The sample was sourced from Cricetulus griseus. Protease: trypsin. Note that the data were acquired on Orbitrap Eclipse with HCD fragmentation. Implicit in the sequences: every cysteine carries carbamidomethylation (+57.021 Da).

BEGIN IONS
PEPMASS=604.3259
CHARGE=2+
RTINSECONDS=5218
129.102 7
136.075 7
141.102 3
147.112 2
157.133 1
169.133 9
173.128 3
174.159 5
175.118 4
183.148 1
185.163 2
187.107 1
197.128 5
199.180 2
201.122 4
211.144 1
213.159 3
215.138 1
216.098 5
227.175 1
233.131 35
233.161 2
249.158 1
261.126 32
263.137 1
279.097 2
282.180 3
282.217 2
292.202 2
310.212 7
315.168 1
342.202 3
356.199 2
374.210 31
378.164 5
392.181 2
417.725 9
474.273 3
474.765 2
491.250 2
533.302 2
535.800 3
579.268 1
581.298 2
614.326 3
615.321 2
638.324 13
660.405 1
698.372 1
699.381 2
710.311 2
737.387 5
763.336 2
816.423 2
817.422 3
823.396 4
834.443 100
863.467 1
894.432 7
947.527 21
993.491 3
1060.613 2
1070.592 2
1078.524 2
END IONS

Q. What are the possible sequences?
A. {"M(+15.99)ILPVGASTFR": "99%"}

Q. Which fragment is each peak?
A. 834.443 y8+ | 233.131 a2+ | 261.126 b2+ | 374.210 b3+ | 947.527 y9+ | 638.324 y6+ | 417.725 y8++ | 310.212 b3-CH4SO+ | 216.098 internal GAS | 197.128 b2-CH4SO+ | 737.387 y7+ | 175.118 y1+ | 817.422 y8-NH3+ | 356.199 b3-H2O+ | 199.180 internal IL-CO | 581.298 y5+ | 1060.613 y10+ | 211.144 internal LP | 227.175 internal IL | 183.148 internal LP-CO